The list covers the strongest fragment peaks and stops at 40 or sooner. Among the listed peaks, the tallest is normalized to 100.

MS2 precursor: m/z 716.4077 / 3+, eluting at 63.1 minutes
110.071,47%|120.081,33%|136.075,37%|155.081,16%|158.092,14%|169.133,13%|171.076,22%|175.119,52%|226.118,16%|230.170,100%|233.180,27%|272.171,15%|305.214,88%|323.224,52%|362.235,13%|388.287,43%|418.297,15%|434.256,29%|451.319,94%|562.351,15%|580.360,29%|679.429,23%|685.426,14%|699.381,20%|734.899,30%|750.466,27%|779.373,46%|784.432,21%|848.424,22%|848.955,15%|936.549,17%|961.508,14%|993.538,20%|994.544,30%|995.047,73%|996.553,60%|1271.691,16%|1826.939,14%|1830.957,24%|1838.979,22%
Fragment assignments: y1 (451.319); intact tag (305.214); b4 (779.373); b7++ (734.899); b1 (434.256); y2 (580.360); y4 (750.466); y3 (679.429); b8++ (784.432); b6++ (699.381); y5 (936.549); y2-H2O (562.351); b9++ (848.955)
Peptide call: (tmtpro)-EETDK(tmtpro)WAVEK(tmtpro) (99%)
PTMs: a TMTpro tag on the N-terminus, a TMTpro tag on K5 and a TMTpro tag on K10 | Matched intensity: 36% | Backbone bonds with an ion: 7 of 9 | Neutral mass: 2146.201 Da | Order taken from the database: E2-D4

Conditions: The sample was sourced from Homo sapiens. Cleaved with trypsin. Setup: Orbitrap Exploris 480, HCD.